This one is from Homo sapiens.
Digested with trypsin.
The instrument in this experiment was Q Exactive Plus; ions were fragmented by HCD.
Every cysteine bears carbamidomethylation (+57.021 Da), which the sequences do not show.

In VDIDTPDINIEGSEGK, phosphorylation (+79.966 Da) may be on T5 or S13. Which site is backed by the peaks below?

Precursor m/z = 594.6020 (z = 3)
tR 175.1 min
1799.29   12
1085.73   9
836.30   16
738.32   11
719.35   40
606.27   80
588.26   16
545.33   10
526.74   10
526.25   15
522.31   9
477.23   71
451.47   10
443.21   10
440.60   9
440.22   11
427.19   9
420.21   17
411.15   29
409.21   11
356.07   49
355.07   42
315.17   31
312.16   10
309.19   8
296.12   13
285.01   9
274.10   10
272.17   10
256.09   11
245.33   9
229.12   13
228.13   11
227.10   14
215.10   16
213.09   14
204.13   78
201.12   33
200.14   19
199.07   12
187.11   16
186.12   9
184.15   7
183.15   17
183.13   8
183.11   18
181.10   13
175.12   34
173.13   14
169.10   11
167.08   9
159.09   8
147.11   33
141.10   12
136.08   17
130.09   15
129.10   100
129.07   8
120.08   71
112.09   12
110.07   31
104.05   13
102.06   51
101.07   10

Answer: T5 (VDIDT[Phospho]PDINIEGSEGK). Ion evidence (y5 at 477.23, y6 at 606.27 and y7 at 719.35) fits T5, not S13.

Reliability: 0.99
Peak annotations: 129.10 y1-H2O, 606.27 y6, 204.13 y2, 477.23 y5, 102.06 immonium E, 719.35 y7, 147.11 y1, 315.17 y3-H2O, 420.21 y4, 588.26 y6-H2O, 215.10 b2, 187.11 a2, 836.30 b7, 130.09 y1-NH3, 526.25 b5-H3PO4, 738.32 b7-H3PO4, 256.09 internal EGS-H2O, 443.21 b4, 274.10 internal EGS, 186.12 y2-H2O